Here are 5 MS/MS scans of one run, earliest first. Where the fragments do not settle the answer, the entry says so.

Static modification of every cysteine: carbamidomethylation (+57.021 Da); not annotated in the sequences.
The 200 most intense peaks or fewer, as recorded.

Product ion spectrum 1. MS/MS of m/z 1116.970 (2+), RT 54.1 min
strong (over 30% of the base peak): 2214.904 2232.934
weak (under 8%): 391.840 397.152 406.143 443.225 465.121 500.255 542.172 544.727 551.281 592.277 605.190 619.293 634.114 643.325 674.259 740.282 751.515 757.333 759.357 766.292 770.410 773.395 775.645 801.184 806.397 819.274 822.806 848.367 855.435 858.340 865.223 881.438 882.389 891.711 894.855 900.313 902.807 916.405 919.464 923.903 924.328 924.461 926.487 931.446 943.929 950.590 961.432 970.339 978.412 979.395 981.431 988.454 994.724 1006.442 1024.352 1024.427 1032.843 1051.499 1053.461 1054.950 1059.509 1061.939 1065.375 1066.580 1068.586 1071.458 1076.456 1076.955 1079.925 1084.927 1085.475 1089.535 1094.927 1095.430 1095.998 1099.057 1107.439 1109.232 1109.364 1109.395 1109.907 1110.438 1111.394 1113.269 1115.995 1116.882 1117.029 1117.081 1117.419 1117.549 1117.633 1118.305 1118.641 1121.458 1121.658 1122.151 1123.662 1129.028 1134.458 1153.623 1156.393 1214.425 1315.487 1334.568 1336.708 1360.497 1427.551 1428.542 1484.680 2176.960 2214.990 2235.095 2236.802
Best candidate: QGSDGCFM(+15.99)QEGTLYHIDMK, uncertain
Precursor neutral mass: 2231.925 Da
Identified fragments:
m/z 643.325: y5
m/z 806.397: y6
m/z 919.464: y7
m/z 1024.427: y17^2+
m/z 605.190: b6
m/z 1156.393: b10
m/z 1427.551: b13
m/z 978.412: b17^2+
m/z 1059.509: y9-H2O
m/z 2232.934: parent
m/z 1428.542: b13 isotope

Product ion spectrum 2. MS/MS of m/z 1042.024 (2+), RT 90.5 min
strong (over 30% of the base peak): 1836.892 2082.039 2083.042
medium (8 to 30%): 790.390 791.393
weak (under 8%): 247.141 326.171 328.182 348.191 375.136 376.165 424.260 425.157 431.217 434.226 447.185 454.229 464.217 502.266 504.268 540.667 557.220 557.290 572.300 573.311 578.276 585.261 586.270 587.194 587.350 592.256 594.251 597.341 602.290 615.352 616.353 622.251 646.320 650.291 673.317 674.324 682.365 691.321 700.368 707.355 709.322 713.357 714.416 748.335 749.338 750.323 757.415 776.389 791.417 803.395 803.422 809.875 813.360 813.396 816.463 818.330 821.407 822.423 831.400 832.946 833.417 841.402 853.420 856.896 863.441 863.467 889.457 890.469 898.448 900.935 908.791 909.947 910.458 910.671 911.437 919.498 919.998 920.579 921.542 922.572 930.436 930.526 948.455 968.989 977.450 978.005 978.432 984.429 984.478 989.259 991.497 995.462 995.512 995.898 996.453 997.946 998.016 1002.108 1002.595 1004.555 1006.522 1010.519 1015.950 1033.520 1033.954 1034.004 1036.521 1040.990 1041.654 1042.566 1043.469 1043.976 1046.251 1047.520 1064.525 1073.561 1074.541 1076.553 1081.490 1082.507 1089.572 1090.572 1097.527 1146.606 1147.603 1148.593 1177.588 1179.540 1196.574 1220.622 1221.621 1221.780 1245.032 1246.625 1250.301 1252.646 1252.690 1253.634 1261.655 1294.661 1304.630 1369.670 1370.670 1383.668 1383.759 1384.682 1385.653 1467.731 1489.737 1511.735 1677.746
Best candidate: FVPLDQMYSLVVVEDNSK, probable
Explained intensity: 46%; Bonds covered: 10 of 17; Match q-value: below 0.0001; Precursor neutral mass: 2082.033 Da; Stretches of unproven order: F1-V2, P3-D5, E14-K18
Identified fragments:
m/z 592.256: y5
m/z 691.321: y6
m/z 790.390: y7
m/z 889.457: y8
m/z 1089.572: y10
m/z 1252.646: y11
m/z 1383.668: y12
m/z 1511.735: y13
m/z 1836.892: y16
m/z 247.141: b2
m/z 572.300: b5
m/z 700.368: b6
m/z 831.400: b7
m/z 1081.490: b9
m/z 673.317: y6-H2O
m/z 909.947: y16-H2O^2+
m/z 813.396: b7-H2O
m/z 326.171: internal PLD
m/z 328.182: internal VVE
m/z 454.229: internal PLDQ
m/z 674.324: y6-H2O isotope
m/z 791.393: y7 isotope
m/z 1090.572: y10 isotope
m/z 1384.682: y12 isotope
Probably co-isolated: SGPLFIVM(+15.99)FPGVIESGSEAK (2+), giving b5 502.266, y6 578.276, b7 714.416, b12 1261.655

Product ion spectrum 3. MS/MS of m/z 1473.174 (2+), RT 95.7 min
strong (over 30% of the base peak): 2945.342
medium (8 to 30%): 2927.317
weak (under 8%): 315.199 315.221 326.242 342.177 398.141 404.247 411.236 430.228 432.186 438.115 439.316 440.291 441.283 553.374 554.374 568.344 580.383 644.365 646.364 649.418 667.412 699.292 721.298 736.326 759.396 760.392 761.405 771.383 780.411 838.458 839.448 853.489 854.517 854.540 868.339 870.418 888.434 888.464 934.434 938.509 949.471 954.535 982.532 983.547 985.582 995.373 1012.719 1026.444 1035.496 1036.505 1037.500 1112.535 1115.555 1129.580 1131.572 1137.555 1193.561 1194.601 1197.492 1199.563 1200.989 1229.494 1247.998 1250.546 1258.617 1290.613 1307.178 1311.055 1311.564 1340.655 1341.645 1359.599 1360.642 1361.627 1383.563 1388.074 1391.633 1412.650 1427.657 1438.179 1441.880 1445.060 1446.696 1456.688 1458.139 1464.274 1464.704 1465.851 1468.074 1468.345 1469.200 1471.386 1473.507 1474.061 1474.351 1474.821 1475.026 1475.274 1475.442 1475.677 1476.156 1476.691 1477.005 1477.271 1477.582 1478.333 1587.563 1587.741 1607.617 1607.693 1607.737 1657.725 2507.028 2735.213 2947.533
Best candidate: VIILNNWEM(+15.99)CANMFGTFEDTIDPAK, uncertain / VIILNNWEMCANM(+15.99)FGTFEDTIDPAK, uncertain
These differ only in where the modification sits.
Precursor neutral mass: 2944.333 Da
Identified fragments for the leading candidate:
m/z 315.199: y3
m/z 430.228: y4
m/z 888.434: y8
m/z 1035.496: y9
m/z 1193.561: y11
m/z 2507.028: y21
m/z 326.242: b3
m/z 553.374: b5
m/z 667.412: b6
m/z 853.489: b7
m/z 982.532: b8
m/z 1360.642: b11
m/z 870.418: y8-H2O
m/z 1112.535: b9-NH3
m/z 954.535: a8
m/z 2945.342: parent
m/z 1036.505: y9 isotope

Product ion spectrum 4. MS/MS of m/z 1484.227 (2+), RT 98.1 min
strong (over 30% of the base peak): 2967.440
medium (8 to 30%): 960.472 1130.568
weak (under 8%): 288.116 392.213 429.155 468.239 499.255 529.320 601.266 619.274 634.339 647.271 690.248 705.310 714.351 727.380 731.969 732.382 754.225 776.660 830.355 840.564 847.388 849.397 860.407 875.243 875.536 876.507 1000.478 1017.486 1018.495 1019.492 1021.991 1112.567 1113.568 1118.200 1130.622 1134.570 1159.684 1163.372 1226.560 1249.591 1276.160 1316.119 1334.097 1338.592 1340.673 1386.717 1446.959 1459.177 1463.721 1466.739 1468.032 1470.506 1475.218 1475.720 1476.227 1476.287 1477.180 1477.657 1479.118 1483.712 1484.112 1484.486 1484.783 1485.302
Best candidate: DATMSILDIGIPTGFSVDSGDLQELSTGK, probable
Explained intensity: 74%; Bonds covered: 10 of 28; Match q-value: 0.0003; Precursor neutral mass: 2966.439 Da; Stretches of unproven order: D1-T3, M4-I6, L7-D8, P12-V17, S19-Q23, E24-L25, S26-K29
Identified fragments:
m/z 392.213: y4
m/z 634.339: y6
m/z 1134.570: y11
m/z 1249.591: y12
m/z 1340.673: y26^2+
m/z 288.116: b3
m/z 619.274: b6
m/z 847.388: b8
m/z 960.472: b9
m/z 1017.486: b10
m/z 1130.568: b11
m/z 601.266: b6-H2O
m/z 714.351: b7-H2O
m/z 1112.567: b11-H2O
m/z 1475.218: parent-H2O^2+
m/z 2967.440: parent
m/z 1018.495: b10 isotope
m/z 1475.720: parent-H2O^2+ isotope
m/z 1476.227: parent-H2O^2+ 2nd isotope

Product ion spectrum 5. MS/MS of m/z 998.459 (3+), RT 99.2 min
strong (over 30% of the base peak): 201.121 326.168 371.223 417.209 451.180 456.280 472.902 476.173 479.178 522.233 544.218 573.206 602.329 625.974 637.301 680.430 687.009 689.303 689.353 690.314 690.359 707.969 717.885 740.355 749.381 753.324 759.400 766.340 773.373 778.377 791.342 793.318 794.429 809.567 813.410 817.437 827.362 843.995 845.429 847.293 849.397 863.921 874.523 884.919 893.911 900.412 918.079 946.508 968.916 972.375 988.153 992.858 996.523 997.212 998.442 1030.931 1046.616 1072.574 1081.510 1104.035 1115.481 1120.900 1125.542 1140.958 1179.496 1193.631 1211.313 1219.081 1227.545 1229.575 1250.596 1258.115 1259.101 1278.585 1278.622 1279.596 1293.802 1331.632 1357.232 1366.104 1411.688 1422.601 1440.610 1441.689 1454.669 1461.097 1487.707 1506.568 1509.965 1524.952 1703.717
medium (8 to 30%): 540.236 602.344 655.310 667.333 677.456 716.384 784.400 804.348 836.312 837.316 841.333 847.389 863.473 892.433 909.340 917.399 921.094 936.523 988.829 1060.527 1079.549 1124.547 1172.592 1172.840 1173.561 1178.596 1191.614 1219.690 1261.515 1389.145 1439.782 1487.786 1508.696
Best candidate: AEDYPIDLYFLM(+15.99)DLSDMQTNLENVK, probable
Explained intensity: 14%; Bonds covered: 10 of 24; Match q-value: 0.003; Precursor neutral mass: 2992.355 Da; Stretches of unproven order: A1-Y4, P5-I6, Y9-F10, M12-L14, S15-Q18, L21-K25
Identified fragments:
m/z 602.344: y5
m/z 716.384: y6
m/z 817.437: y7
m/z 1278.585: y11
m/z 827.362: y14^2+
m/z 1258.115: y21^2+
m/z 479.178: b4
m/z 689.303: b6
m/z 804.348: b7
m/z 917.399: b8
m/z 1227.545: b10
m/z 1173.561: y10-H2O
m/z 451.180: a4
m/z 1279.596: y11 isotope

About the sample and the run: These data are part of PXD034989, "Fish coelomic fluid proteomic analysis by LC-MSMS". For digestion, trypsin was used. MS instrument: timsTOF Pro.